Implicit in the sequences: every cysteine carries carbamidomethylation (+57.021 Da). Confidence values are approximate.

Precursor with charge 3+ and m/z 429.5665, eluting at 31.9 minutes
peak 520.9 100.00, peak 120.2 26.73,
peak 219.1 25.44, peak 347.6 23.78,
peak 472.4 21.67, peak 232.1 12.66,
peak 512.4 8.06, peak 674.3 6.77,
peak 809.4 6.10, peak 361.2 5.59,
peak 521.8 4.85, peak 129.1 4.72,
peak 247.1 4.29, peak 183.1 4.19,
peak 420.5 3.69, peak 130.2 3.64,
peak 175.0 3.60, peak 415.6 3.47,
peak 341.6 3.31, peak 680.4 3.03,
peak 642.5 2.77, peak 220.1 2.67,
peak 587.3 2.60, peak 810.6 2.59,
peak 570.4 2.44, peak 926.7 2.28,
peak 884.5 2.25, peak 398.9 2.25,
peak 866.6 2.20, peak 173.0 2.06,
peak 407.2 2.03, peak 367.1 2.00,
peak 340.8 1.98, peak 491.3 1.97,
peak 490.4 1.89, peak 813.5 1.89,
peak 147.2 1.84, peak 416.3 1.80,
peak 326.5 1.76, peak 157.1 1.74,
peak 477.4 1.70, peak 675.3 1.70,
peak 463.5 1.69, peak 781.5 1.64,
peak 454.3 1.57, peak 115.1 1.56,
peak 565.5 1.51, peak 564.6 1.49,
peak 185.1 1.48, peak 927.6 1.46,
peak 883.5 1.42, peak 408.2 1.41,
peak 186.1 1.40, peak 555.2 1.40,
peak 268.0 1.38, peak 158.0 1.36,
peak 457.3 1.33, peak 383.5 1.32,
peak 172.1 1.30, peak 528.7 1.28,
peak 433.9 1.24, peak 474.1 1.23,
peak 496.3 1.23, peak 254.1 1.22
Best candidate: FVPLRSPEEGR (firm, 99%)
Elemental formula: C57H91N17O17
Intensity explained: 68%
Observed mass: 1285.678 Da
Peaks accounted for: y1 at 175.0; y2 at 232.1; y3 at 361.2; y5 at 587.3; y6 at 674.3; y7^2 at 415.6; y8^2 at 472.4; y9^2 at 520.9; y9^3 at 347.6; y10^2 at 570.4; b2 at 247.1; a2 at 219.1; Imm-F at 120.2; y6 iso1 at 675.3

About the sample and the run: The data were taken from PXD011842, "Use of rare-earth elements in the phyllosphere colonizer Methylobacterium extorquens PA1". Sample species: Methylorubrum extorquens PA1. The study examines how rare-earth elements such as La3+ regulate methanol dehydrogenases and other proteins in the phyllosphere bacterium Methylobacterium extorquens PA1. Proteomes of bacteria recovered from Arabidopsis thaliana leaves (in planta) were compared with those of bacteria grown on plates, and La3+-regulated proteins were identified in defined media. Sample details: strain: PA1; material: bacterial cells; setting: in planta (Arabidopsis thaliana phyllosphere). The proteins underwent trypsin digestion. The instrument in this experiment was Orbitrap Fusion; ions were fragmented by HCD. Fragment masses are of low resolution, good to about 0.5 m/z.